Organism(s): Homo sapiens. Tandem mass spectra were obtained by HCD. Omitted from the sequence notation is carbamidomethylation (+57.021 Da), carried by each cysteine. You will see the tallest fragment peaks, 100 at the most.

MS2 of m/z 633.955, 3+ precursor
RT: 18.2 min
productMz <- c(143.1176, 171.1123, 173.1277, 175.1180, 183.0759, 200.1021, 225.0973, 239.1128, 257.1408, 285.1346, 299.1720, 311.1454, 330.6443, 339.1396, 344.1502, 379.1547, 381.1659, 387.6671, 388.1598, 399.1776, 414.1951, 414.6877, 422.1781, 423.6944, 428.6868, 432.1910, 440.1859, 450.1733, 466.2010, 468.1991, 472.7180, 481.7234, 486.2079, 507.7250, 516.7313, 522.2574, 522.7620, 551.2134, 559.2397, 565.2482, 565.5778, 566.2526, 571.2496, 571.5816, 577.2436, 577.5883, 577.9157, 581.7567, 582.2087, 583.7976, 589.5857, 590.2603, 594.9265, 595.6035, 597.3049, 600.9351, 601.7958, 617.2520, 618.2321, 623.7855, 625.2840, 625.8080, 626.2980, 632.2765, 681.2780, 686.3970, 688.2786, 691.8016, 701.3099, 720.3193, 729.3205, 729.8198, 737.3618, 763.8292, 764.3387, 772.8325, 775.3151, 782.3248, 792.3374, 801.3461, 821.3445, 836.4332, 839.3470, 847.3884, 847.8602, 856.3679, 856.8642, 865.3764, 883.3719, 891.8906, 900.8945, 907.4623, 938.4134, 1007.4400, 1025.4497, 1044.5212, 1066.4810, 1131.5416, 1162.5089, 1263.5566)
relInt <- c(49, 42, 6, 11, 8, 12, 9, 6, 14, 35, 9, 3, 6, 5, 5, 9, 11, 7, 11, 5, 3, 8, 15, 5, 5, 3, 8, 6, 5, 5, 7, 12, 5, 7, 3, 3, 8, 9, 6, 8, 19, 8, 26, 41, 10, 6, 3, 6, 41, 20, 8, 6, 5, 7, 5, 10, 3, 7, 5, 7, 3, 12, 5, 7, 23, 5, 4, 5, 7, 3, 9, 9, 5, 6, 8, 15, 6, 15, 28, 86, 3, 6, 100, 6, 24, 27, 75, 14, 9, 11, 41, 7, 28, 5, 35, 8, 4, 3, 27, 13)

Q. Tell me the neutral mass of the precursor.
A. In daltons, 1898.843, from (m/z − 1.00728) × 3.

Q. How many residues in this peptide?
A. It contains 18 residues.

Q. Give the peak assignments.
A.
  175.1180 y1
  422.1781 y3
  582.2087 y4
  681.2780 y5
  782.3248 y6
  839.3470 y7
  938.4134 y8
  1025.4497 y9
  1162.5089 y10
  581.7567 y10^2+
  1263.5566 y11
  632.2765 y11^2+
  729.3205 y13^2+
  772.8325 y14^2+
  801.3461 y15^2+
  865.3764 y16^2+
  900.8945 y17^2+
  600.9351 y17^3+
  171.1123 b2
  299.1720 b3
  481.7234 b10^2+
  821.3445 y7-H2O
  1007.4400 y9-H2O
  691.8016 y12-H2O^2+
  720.3193 y13-H2O^2+
  763.8292 y14-H2O^2+
  792.3374 y15-H2O^2+
  856.3679 y16-H2O^2+
  856.8642 y16-NH3^2+
  891.8906 y17-H2O^2+
  472.7180 b10-H2O^2+
  522.2574 b11-H2O^2+
  143.1176 a2
  200.1021 int AQ
  225.0973 int HS
  239.1128 int HT
  339.1396 int GSGH
  729.8198 y13^2+ 13C

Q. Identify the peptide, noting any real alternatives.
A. VAQGSGHTHSVGTVCCSR, 0.99